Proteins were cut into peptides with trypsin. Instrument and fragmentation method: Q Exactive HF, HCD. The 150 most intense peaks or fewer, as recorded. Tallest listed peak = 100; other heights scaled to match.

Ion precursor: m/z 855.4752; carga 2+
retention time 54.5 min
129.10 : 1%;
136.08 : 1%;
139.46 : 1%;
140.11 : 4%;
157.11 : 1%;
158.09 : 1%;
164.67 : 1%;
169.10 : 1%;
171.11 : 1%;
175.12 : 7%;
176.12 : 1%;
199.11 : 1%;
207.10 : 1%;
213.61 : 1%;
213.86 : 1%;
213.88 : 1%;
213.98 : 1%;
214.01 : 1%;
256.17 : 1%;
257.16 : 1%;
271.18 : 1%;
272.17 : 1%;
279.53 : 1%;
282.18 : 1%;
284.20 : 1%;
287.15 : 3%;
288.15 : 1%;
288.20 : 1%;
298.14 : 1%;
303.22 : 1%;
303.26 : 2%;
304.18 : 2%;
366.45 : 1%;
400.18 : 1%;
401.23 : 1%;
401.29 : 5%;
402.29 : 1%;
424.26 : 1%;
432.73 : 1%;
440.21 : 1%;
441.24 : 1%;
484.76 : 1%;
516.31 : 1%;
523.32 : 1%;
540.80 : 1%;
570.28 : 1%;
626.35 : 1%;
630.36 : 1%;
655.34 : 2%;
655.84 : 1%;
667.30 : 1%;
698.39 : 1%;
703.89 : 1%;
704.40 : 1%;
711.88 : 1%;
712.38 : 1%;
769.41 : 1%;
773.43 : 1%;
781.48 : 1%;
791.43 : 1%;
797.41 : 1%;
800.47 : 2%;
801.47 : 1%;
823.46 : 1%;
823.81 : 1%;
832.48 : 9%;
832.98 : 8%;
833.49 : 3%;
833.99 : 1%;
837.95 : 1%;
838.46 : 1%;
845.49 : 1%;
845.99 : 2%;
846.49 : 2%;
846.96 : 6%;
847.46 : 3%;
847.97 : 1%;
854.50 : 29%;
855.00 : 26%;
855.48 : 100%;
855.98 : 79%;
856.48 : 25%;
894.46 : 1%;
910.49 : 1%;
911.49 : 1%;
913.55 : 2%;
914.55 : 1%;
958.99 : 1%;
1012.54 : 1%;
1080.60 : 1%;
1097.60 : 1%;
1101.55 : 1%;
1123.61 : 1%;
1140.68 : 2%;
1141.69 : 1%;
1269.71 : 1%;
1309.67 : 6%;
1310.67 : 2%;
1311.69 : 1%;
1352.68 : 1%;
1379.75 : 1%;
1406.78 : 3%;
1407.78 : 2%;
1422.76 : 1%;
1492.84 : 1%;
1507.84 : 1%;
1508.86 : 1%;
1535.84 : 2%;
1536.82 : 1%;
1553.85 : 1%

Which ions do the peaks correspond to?
157.11 y1-H2O
158.09 y1-NH3
171.11 internal-IG
175.12 y1
176.12 y1 iso1
271.18 y2-NH3
284.20 internal-IIG
287.15 b2-NH3
288.15 b2-NH3 iso1
288.20 y2
304.18 b2
400.18 internal-GIND
401.29 y3
402.29 y3 iso1
441.24 b3
516.31 y4
540.80 b9++
570.28 b4
626.35 y11-H2O++
630.36 y5
655.34 b11++
655.84 b11++ iso1
667.30 b5-NH3
703.89 y12++
711.88 b12++
712.38 b12++ iso1
769.41 a6
773.43 y13-NH3++
797.41 b6
800.47 y7
801.47 y7 iso1
846.96 parent-NH3++
847.46 parent-NH3++ iso1
847.97 parent-NH3++ iso2
855.48 parent++
855.98 parent++ iso1
856.48 parent++ iso2
910.49 b7
911.49 b7 iso1
913.55 y8
914.55 y8 iso1
1080.60 b9
1140.68 y10
1141.69 y10 iso1
1269.71 y11
1309.67 b11
1310.67 b11 iso1
1406.78 y12
1407.78 y12 iso1
1422.76 b12
1507.84 a13
1508.86 a13 iso1
1535.84 b13

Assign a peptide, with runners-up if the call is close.
FRHENIIGINDIIR
Match confidence: near certain, 99%

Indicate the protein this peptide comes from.
Mitogen-activated protein kinase 1 (MAPK1, P28482), residues 78 to 91.